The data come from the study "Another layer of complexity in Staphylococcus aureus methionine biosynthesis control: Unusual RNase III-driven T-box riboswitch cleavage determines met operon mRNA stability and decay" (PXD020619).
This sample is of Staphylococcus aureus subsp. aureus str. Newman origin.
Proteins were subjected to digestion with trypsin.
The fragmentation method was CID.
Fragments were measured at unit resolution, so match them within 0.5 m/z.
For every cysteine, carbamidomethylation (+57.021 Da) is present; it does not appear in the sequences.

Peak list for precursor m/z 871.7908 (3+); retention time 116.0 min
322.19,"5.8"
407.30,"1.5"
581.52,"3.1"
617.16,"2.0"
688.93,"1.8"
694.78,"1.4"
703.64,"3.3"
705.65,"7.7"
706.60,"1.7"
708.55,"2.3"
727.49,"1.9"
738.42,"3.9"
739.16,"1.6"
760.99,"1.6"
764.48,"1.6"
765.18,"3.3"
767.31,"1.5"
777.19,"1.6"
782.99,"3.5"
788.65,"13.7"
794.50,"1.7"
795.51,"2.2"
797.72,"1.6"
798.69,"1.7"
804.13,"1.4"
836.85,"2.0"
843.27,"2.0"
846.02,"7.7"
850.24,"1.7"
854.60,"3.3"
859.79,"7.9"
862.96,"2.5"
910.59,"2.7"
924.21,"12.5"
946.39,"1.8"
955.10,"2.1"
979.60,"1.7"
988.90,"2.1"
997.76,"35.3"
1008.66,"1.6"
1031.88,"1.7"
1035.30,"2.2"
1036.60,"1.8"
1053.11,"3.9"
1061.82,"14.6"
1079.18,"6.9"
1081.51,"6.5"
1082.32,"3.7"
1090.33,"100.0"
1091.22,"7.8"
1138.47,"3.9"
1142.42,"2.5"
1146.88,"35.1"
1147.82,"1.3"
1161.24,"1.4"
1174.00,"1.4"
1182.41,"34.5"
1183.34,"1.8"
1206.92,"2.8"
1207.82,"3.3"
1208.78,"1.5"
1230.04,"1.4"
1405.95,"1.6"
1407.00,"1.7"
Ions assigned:
705.65  y7
617.16  y11++
738.42  y13++ +NE
859.79  y15++ +EL
924.21  y16++ +E
997.76  y17++ +F
1061.82  y18++ +Q
1090.33  y19++ +G
1146.88  y20++ +L
1182.41  y21++ +A
788.65  y21+++
322.19  b3 +SYA
1138.47  b10
955.10  b16++
706.60  y7 isotope
Leading candidate: SYALGQFEELNENNK[Label:13C(6)15N(2)]YPGLGLIK[Label:13C(6)15N(2)] (prob. 90%) or SYAIGQFEELNENNK[Label:13C(6)15N(2)]YPGLGLIK[Label:13C(6)15N(2)] (prob. 10%)
These differ only by I and L, which have the same mass.
Error: +1.9 ppm; Matched intensity: 70%; Backbone bonds with an ion: 10 of 22; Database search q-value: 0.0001; Order not shown by the fragments: S1-Y2, E9-L10, N11-E12, N13-Y16, P17-K23